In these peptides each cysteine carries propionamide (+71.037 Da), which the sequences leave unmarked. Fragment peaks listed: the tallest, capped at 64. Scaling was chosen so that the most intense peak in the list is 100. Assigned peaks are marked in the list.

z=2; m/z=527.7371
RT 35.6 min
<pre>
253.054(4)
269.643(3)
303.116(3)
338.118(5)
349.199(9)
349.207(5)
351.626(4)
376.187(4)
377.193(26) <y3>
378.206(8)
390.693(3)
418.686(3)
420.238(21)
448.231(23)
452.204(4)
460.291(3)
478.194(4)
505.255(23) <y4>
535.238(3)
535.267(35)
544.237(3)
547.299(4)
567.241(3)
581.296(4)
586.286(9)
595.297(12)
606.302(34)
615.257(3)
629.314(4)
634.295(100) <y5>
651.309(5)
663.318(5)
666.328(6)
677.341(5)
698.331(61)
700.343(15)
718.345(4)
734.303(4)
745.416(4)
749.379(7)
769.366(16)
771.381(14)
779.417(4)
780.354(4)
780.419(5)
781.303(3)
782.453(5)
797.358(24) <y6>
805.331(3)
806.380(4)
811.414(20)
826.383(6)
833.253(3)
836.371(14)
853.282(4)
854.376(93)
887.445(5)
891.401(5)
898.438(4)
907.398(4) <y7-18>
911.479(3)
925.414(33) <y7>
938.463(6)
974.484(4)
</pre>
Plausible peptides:
1. EQYEQMAR | probable
Monoisotopic mass: 1053.4549 Da
Matched intensity: 27%
Bond coverage: 5 of 7
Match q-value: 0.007
Protein: BAH and coiled-coil domain-containing protein 1 (BAHCC1, Q9P281)
Residues: 2598-2605
Taxon: Homo sapiens
Stretches of unproven order: M6-R8

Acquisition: In terms of species, the sample is from Homo sapiens. Protease used: trypsin. Mass spectrometer used: timsTOF Pro.